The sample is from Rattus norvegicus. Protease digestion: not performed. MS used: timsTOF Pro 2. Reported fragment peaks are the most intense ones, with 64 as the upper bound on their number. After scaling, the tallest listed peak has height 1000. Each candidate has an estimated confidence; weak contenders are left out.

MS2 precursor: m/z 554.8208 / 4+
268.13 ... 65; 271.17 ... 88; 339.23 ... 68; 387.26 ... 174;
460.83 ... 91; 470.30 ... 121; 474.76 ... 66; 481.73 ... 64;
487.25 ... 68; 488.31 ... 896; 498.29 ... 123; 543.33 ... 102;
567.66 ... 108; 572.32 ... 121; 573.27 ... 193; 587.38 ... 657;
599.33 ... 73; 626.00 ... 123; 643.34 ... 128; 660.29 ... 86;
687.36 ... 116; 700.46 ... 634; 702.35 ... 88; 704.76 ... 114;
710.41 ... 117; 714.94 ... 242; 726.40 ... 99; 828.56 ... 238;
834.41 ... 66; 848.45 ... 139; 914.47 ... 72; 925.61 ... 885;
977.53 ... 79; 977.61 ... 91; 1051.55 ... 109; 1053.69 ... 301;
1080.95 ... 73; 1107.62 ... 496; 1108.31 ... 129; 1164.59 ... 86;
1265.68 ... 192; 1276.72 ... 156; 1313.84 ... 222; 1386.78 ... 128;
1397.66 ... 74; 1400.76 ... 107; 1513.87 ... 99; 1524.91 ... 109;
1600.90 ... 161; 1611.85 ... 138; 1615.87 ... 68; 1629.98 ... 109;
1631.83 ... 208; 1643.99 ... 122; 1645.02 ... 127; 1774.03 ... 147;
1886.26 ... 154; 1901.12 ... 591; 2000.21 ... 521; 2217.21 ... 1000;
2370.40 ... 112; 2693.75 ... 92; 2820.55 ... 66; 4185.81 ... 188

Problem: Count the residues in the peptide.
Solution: The peptide is 19 residues long.

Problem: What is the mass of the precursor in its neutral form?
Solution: By the relation M = (m/z − 1.00728) × 4, M is 2215.254 Da.

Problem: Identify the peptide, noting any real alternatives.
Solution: SEVKESKDFIKPKLVTVIR (99%)

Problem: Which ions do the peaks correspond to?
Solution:
488.31 y4
925.61 y8
587.38 y5
700.46 y6
1901.12 y16
2000.21 y17
1053.69 y9
714.94 y12^2
828.56 y7
1313.84 y11
573.27 b5
387.26 y3
1611.85 b14-H2O
1645.02 y14 M+1
1643.99 y14
470.30 y4-H2O
710.41 y18^3
271.17 y2-NH3
660.29 b6
339.23 internal IKP

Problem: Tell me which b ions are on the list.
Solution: b5 and b6.